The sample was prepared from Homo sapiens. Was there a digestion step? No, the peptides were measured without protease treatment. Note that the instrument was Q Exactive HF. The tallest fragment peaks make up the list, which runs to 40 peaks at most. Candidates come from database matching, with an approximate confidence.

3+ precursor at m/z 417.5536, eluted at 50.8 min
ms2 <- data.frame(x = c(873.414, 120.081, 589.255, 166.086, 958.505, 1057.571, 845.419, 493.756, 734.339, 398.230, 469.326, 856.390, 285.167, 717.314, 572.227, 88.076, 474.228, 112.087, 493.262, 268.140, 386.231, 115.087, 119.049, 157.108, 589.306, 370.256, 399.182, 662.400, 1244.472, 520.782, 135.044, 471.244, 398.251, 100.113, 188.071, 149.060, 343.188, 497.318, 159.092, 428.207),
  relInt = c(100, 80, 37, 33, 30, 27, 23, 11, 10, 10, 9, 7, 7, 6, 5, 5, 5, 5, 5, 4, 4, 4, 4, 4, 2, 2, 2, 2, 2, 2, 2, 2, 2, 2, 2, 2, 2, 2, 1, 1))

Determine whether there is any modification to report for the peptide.
None to report.

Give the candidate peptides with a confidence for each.
RWMDQRLVF (confidence 0.99)

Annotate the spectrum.
b6+ = 873.414; imm. F = 120.081; b4+ = 589.255; y1+ = 166.086; a6+ = 845.419; b7++ = 493.756; b6-NH3+ = 856.390; QR internal = 285.167; b5+ = 717.314; b4-NH3+ = 572.227; b3+ = 474.228; imm. R-NH3 = 112.087; y5+ = 662.400; QRL internal = 398.251; b2+ = 343.188; QRLV internal = 497.318; imm. W = 159.092; b6-H2O++ = 428.207

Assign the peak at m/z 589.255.
At m/z 589.255: b4+, corresponding to the first 4 residues (RWMD), charge 1+.

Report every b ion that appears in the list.
b2, b3, b4, b5, b6 and b7.

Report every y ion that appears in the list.
y1 and y5.